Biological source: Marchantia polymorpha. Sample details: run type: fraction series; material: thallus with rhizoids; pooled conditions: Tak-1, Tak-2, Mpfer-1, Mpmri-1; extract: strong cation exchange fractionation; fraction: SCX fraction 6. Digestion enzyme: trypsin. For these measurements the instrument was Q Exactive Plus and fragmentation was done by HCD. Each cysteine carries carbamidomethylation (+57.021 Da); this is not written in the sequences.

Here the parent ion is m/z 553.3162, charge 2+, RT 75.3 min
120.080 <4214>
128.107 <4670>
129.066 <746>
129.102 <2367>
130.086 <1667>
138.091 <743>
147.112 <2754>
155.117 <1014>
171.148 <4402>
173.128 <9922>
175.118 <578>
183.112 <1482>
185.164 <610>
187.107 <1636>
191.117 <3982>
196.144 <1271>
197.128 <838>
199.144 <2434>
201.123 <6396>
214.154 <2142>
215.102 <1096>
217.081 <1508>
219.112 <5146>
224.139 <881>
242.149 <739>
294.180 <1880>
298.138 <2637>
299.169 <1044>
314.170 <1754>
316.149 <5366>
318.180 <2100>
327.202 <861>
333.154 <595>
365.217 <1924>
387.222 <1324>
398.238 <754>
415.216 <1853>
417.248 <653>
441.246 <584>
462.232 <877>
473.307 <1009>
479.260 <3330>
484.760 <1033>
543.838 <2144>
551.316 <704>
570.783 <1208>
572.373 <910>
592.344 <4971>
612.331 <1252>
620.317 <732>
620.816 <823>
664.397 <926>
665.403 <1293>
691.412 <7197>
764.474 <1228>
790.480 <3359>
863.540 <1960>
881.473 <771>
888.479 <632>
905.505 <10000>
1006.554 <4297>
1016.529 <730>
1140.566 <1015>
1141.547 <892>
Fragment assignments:
120.080  immonium F
129.102  y1-H2O
130.086  y1-NH3
147.112  y1
171.148  internal VV-CO
173.128  a2
183.112  b2-H2O
187.107  internal DV-CO
191.117  internal AF-CO
199.144  internal VV
201.123  b2
215.102  internal DV
217.081  internal TD
219.112  internal AF
294.180  y2
298.138  b3-H2O
299.169  internal LNA
314.170  internal DVV
316.149  b3
327.202  internal VLN
333.154  internal NAF
365.217  y3
387.222  a4
398.238  internal VLNA
415.216  b4
462.232  y4-NH3
479.260  y4
592.344  y5
691.412  y6
790.480  y7
888.479  y8-NH3
905.505  y8
1006.554  y9
Leading candidate: VTDVVLNAFK
Match probability: 0.99
Modified residues: none; Monoisotopic mass: 1104.6179 Da; Cleavages seen: 9 of 9; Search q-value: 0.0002; Protein's organism: Marchantia polymorpha; Observed mass: 1104.618 Da; Stretches of unproven order: none